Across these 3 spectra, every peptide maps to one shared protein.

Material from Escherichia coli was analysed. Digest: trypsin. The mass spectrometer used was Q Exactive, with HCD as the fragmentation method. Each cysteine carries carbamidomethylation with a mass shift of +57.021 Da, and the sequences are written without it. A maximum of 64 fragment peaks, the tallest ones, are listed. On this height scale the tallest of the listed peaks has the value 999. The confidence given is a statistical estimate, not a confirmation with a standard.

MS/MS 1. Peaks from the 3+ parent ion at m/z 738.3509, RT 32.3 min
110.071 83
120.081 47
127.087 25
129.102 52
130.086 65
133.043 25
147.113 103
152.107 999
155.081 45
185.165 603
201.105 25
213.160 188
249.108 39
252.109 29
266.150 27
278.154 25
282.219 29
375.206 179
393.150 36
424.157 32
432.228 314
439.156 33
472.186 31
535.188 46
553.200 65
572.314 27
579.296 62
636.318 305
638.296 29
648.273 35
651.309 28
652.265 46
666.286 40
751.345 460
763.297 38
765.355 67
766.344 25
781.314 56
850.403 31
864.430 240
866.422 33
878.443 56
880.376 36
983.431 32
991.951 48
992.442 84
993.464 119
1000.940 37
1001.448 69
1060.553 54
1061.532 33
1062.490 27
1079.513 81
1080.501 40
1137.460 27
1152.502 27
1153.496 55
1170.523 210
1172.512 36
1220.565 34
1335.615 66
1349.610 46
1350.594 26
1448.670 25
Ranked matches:
1) LVEGDHNIDCK(+68.03)IDGFGPMK, 99%
Peak annotations:
y1: 147.113
y2: 278.154
y3: 375.206
y4: 432.228
y5: 579.296
y6: 636.318
y7: 751.345
y8: 864.430
y9: 1060.553
y11: 1335.615
y14^2+: 850.403
y17^2+: 1000.940
b2: 213.160
b6: 651.309
b7: 765.355
b8: 878.443
b9: 993.464
b10: 1153.496
b11: 1349.610
y1-H2O: 129.102
y1-NH3: 130.086
y17-NH3^2+: 992.442
a2: 185.165
internal GP-CO: 127.087
internal GP: 155.081
internal HN: 252.109
internal GDHN: 424.157
internal EGDH: 439.156
internal DCK(+68.03): 472.186
immonium H: 110.071
immonium F: 120.081
immonium C(cam): 133.043
y17^2+ isotope: 1001.448

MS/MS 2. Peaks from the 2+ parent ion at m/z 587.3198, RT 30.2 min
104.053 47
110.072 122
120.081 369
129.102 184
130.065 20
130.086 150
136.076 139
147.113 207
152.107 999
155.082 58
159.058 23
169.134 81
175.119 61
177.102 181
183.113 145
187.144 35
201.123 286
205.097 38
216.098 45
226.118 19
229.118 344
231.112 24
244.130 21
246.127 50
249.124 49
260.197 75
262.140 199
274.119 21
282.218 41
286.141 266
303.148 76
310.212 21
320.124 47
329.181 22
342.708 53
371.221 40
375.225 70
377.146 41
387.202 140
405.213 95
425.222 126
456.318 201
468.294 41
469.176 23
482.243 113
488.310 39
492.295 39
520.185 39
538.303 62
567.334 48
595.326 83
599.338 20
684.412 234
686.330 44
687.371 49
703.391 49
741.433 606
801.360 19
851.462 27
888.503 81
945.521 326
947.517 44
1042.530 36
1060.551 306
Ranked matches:
1) IDGFGPMK(+68.03)LK, 99%
Peak annotations:
y1: 147.113
y2: 260.197
y3: 456.318
y5: 684.412
y5^2+: 342.708
y6: 741.433
y6^2+: 371.221
y7: 888.503
y8: 945.521
y9: 1060.551
b2: 229.118
b3: 286.141
y1-H2O: 129.102
y1-NH3: 130.086
y9-H2O: 1042.530
a2: 201.123
internal GP: 155.082
internal GF-CO: 177.102
internal GF: 205.097
internal K(+68.03)L-CO: 282.218
internal K(+68.03)L: 310.212
internal DGF: 320.124
internal DGFG: 377.146
internal PMK(+68.03): 425.222
internal GPMK(+68.03): 482.243
internal PMK(+68.03)L: 538.303
immonium M: 104.053
immonium F: 120.081

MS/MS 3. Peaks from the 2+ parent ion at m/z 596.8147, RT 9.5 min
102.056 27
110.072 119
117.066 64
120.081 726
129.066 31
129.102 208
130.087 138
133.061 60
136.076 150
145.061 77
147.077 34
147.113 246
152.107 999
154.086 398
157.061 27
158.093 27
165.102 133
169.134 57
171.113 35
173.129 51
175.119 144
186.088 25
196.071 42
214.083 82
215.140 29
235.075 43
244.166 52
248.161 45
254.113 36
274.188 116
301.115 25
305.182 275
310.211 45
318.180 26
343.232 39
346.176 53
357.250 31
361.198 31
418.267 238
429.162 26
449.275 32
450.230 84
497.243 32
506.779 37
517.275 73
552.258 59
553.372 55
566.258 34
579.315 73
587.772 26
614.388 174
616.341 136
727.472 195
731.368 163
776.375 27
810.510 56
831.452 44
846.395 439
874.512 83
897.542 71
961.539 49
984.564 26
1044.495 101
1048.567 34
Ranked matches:
1) GSSSM(+15.99)LK(+68.03)IGTK, 99%
Peak annotations:
y1: 147.113
y2: 248.161
y3: 305.182
y4: 418.267
y5: 614.388
y6: 727.472
y7: 874.512
y8: 961.539
y9: 1048.567
b2: 145.061
y1-H2O: 129.102
y1-NH3: 130.087
y7-CH4SO: 810.510
y8-CH4SO: 897.542
b3-H2O: 214.083
b4-H2O: 301.115
a2: 117.066

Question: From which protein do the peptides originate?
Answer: Protein YjdM (yjdM, P0AFJ3).

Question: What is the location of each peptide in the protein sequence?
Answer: GSSSMLKIGTK (68-78), LVEGDHNIDCKIDGFGPMK (84-102), IDGFGPMKLK (95-104).

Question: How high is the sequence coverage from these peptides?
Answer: Sequence coverage: 32/111 residues, 29%.